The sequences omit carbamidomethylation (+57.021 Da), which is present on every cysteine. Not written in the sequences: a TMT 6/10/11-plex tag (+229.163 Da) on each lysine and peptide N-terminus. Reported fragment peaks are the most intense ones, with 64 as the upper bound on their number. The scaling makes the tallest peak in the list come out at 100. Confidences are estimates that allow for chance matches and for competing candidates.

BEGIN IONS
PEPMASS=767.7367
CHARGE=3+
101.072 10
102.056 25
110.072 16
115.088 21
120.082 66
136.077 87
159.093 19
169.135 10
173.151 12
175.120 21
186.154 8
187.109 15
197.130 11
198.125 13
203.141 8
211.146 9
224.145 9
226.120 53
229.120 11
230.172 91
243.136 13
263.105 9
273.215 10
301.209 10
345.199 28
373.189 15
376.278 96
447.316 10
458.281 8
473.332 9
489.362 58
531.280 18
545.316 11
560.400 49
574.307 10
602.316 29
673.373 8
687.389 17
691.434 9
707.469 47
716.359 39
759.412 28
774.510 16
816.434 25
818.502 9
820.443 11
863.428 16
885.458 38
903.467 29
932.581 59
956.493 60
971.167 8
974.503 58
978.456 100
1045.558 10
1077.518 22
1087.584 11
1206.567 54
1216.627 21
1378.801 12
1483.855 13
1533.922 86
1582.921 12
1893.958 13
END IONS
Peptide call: DWANFDVEYPQFALK
Probability: 99%
Chemical formula: C104[13C]8H159N21[15N]2O29
Share of listed intensity explained: 60%
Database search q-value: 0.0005
Organism: Cupriavidus necator
Observed mass: 2300.188 Da
Stretches of unproven order: P10-Q11
Fragment ions: imm. Q at 101.072, imm. E at 102.056, imm. F at 120.082, imm. Y at 136.077, imm. W at 159.093, int. PQ-CO at 198.125, int. PQ at 226.120, int. VE at 229.120, tag ion at 230.172, int. FD at 263.105, b1 at 345.199, int. PQF at 373.189, y1 at 376.278, y6-NH3(2+) at 458.281, y2 at 489.362, b2 at 531.280, y3 at 560.400, b3 at 602.316, y4 at 707.469, b4 at 716.359, y5-NH3 at 818.502, b5 at 863.428, y6 at 932.581, b6 at 978.456, b7 at 1077.518, b8 at 1206.567

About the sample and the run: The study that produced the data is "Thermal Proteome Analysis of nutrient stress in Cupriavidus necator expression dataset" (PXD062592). The sample under study is from Cupriavidus necator H16. The sample was digested using trypsin. Measurements were performed with Q Exactive as the instrument. The peak lists were processed by MaxQuant, which moves fragments of known charge to their 1+ m/z.